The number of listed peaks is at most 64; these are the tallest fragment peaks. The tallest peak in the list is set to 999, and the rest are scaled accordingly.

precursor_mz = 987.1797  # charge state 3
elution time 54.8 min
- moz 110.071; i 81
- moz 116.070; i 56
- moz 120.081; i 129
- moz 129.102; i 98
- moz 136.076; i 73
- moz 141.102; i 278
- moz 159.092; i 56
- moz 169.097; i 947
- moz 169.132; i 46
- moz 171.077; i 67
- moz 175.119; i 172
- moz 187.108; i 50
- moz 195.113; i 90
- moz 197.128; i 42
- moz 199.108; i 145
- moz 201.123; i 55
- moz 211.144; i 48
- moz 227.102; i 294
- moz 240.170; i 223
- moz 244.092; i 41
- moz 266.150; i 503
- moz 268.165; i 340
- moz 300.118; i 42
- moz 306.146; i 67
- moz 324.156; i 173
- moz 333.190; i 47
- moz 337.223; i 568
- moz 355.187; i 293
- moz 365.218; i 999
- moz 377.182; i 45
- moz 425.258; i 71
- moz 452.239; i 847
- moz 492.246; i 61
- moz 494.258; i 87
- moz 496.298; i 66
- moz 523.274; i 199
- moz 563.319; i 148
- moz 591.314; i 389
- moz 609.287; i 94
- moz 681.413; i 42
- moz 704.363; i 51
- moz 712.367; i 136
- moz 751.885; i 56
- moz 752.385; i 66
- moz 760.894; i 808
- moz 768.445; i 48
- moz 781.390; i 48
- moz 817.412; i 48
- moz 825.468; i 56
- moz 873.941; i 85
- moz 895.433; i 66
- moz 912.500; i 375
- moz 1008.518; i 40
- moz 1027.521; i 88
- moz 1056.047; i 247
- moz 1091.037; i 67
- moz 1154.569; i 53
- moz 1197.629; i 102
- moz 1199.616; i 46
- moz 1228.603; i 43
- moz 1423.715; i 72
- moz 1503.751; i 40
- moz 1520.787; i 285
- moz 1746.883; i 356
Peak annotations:
175.12  y1+
425.26  y3+
496.30  y4+
681.41  y6+
768.45  y7+
825.47  y8+
912.50  y9+
1027.52  y10+
1197.63  y12+
1423.72  y14+
712.37  y14++
1520.79  y15+
760.89  y15++
1746.88  y17+
873.94  y17++
1056.05  y21++
1503.75  y15-NH3+
751.89  y15-H2O++
752.39  y15-NH3++
266.15  internal-PPA
268.17  internal-PAV
306.15  internal-PEP-H2O
324.16  internal-PEP
365.22  internal-PAVP
492.25  internal-PEPPA
494.26  internal-PAVPE
591.31  internal-PAVPEP
609.29  internal-PPEGLD
110.07  imm(H)
Proposed sequence: LELPAVPEPPAVPEPPEGLDSGSGKAHLR (90%)
Modifications: none; Precursor error: -9.4 ppm; Matched intensity: 53%; Precursor neutral mass: 2958.517 Da; Order taken from the database: L1-E8, P9-V12, P13-E14, P16-E17, G18-L19, G24-K25, H27-L28

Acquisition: Sample conditions: run type: standard. Fragmentation = HCD. The sample consists of synthetic peptides.